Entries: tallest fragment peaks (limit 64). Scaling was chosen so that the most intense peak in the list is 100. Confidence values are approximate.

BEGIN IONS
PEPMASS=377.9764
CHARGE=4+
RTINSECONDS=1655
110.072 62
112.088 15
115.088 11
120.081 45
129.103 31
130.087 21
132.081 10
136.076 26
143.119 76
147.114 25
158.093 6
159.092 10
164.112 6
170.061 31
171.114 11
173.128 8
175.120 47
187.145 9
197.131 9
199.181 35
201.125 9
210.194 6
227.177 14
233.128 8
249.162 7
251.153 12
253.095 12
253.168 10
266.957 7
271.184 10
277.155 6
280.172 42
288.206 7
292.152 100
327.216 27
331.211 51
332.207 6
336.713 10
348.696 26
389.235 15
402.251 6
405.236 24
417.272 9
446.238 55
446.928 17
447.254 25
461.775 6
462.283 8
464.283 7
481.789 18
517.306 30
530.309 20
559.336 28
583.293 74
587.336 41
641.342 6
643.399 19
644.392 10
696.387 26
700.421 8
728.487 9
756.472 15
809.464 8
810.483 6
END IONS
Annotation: y1 +R = 175.120 | y3 +GV = 331.211 | y4 +D = 446.238 | y5 +H = 583.293 | y5++ = 292.152 | y6 +I = 696.387 | y6++ = 348.696 | y7 +L = 809.464 | y7++ = 405.236 | y8++ +L = 461.775 | y11+++ +RPY = 446.928 | b2 +GL = 171.114 | b3 +R = 327.216 | b3++ = 164.112 | b5 +PY = 587.336 | b6 +L = 700.421 | y1-NH3 = 158.093 | a2 = 143.119 | a5 = 559.336 | LL-CO internal = 199.181 | LL internal = 227.177 | YL-CO internal = 249.162 | IH internal = 251.153 | HD internal = 253.095 | YL internal = 277.155 | LRPY internal = 530.309 | H immonium = 110.072 | R-NH3 immonium = 112.088 | Y immonium = 136.076
Best candidate: GLRPYLLIHDGVR, 99%
Elemental formula: C69H113N21O17; Calculated monoisotopic mass: 1507.8623 Da; Error: +9.4 ppm; Bonds covered: 9 of 12; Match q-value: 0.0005; Neutral mass: 1507.876 Da; Termini: one end was not made by the enzyme

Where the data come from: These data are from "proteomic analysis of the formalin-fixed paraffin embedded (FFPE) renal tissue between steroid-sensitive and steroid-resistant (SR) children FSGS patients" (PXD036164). This one is from Homo sapiens. Sample details: material: kidney biopsy, formalin-fixed paraffin-embedded; clinical group: focal segmental glomerulosclerosis (children). Cleaved with trypsin. Spectra from Q Exactive HF, fragmentation method HCD.